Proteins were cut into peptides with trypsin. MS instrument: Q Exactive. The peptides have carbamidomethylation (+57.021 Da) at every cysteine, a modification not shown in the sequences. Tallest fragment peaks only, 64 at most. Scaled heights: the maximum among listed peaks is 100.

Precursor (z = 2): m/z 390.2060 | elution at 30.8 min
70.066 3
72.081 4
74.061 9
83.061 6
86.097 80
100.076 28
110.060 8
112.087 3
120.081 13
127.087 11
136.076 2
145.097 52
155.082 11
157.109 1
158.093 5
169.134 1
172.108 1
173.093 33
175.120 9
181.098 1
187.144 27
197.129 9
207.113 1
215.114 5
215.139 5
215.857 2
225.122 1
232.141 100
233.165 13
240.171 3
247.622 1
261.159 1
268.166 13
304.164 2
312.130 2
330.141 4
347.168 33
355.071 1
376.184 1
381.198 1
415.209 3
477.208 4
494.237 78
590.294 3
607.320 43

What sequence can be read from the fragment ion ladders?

For the precursor at m/z 390.2060 in charge state 2+, the neutral mass is 778.397 Da.

With water plus a proton (19.018) as the starting point, the y ladder from the C-terminus reads:
y1 175.120: +156.102 = R
y2 232.141: +57.021 = G
y3 347.168: +115.027 = D
y4 494.237: +147.069 = F
y5 607.320: +113.083 = L/I
From the final y ion to the full peptide (MH+): 172.08 = possibly A + T (order not shown)

Partial sequence: (172.08 Da)LFDGR. Leu and Ile weigh the same, so both are written L.

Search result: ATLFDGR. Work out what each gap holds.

172.08 = AT (calculated 172.085)
Its calculated mass is 778.397 Da, and the precursor gives 778.397.

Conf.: near certain, 99%
Explained peaks: 232.141 y(2), 86.097 imm(L/I), 494.237 y(4), 145.097 a(2), 607.320 y(5), 173.093 b(2), 347.168 y(3), 187.144 TL-28 internal, 120.081 imm(F), 268.166 b(3)-18, 233.165 LF-28 internal, 155.082 b(2)-18, 74.061 imm(T), 175.120 y(1), 197.129 TL-18 internal, 215.139 TL internal, 158.093 y(1)-17, 215.114 y(2)-17, 330.141 y(3)-17, 477.208 y(4)-17, 112.087 imm(R-17), 590.294 y(5)-17, 304.164 y(5)^2+, 261.159 LF internal, 157.109 y(1)-18, 381.198 prec-18^2+, 247.622 y(4)^2+, 376.184 LFD internal